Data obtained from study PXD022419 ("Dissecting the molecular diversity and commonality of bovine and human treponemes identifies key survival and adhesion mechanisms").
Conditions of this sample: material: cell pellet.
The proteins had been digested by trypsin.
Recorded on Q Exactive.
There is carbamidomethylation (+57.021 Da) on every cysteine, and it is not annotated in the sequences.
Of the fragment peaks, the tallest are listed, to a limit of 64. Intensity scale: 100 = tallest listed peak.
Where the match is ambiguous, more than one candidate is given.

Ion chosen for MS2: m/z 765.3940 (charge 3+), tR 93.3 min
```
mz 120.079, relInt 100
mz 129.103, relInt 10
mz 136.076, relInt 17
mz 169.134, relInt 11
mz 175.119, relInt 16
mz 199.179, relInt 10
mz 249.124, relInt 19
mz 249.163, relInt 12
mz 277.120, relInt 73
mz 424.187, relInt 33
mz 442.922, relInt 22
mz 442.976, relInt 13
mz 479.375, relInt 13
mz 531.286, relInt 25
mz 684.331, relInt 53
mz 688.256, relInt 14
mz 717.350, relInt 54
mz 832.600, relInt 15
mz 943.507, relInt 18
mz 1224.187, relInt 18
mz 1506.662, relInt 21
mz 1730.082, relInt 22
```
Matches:
#1 FEFMPGPVFADILLADELNR: 0.90
Chemical formula: C107H160N24O30S
Precursor error: +6.5 ppm
Share of listed intensity explained: 57%
Bond coverage: 6 of 19
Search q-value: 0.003
Measured neutral mass: 2293.160 Da
Interpreted peaks: 120.079 immonium F; 175.119 y(1); 249.124 a(2); 277.120 b(2); 424.187 b(3); 531.286 y(4); 717.350 y(6); 943.507 y(8)